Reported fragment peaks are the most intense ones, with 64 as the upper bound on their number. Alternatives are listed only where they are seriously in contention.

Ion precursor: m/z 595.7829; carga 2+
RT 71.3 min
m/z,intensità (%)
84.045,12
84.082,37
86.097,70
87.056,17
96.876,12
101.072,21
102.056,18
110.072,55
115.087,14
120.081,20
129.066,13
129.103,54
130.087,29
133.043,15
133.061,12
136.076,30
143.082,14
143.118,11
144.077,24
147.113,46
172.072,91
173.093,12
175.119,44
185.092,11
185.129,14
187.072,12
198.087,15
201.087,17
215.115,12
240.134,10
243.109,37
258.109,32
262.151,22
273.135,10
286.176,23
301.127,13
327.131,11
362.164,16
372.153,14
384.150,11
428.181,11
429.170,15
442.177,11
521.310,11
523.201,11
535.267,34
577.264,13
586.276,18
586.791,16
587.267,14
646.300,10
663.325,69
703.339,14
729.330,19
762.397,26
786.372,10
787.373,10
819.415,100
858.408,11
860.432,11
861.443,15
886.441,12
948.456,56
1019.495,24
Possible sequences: {"[+57.0215]-GGAEGVQC[+57.0215]LSR": 0.75, "another sequence or form": 0.25}
Measured neutral mass: 1189.551 Da
Fragment annotation:
- 84.045: imm E-H2O
- 86.097: imm L/I
- 87.056: a(1)+
- 101.072: imm Q
- 102.056: imm E
- 129.066: int GA
- 133.043: imm C(cam)
- 144.077: a(2)+
- 172.072: b(2)+
- 173.093: int AE-CO
- 175.119: y(1)+
- 187.072: int EG
- 201.087: int AE
- 215.115: a(3)+
- 243.109: b(3)+
- 258.109: int GAE
- 262.151: y(2)+
- 372.153: b(4)+
- 429.170: b(5)+
- 535.267: y(4)+
- 587.267: precursor-NH3++
- 646.300: y(5)-NH3+
- 663.325: y(5)+
- 762.397: y(6)+
- 819.415: y(7)+
- 948.456: y(8)+
- 1019.495: y(9)+

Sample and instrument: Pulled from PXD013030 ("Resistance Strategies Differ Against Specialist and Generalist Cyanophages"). Sample details: organism: Synechococcus; treatment: cyanophage infection. Enzyme used for proteolysis: trypsin. Fragmentation: HCD; instrument: Q Exactive.